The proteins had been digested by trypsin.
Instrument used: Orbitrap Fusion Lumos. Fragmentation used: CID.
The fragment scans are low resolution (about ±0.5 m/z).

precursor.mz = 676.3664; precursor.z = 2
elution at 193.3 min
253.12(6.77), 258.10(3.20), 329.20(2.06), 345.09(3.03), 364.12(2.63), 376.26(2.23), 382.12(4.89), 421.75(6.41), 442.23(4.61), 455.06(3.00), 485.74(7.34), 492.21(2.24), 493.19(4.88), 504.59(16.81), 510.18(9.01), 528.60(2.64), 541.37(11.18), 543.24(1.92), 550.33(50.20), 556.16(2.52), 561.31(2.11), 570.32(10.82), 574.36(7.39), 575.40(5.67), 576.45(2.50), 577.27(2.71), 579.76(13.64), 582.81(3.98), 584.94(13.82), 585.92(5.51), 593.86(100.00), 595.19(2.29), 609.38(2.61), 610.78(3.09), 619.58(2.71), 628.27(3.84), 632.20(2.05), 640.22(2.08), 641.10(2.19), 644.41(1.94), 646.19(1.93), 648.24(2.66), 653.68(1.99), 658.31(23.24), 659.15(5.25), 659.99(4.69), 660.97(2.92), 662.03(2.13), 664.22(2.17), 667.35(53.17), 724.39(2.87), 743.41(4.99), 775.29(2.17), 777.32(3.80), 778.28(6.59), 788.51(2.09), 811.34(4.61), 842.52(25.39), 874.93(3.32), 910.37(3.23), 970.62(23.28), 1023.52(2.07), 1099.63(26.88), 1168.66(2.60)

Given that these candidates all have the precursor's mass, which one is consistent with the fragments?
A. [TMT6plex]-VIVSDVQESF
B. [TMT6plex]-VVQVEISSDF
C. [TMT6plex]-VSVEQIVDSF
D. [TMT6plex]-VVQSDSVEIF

Answer: A
Match counts for b and y ions: 16 for A, 4 for B, 5 for C and 4 for D.

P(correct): 99%
Labelled peaks: 253.12 -> y2 | 329.20 -> b1 | 364.12 -> y3-H2O | 382.12 -> y3 | 442.23 -> b2 | 492.21 -> y4-H2O | 493.19 -> y4-NH3 | 510.18 -> y4 | 541.37 -> b3 | 609.38 -> y5 | 667.35 -> prec-H2O 2+ | 724.39 -> y6 | 743.41 -> b5 | 811.34 -> y7 | 842.52 -> b6 | 910.37 -> y8 | 970.62 -> b7 | 1023.52 -> y9 | 1099.63 -> b8 | 1168.66 -> b9-H2O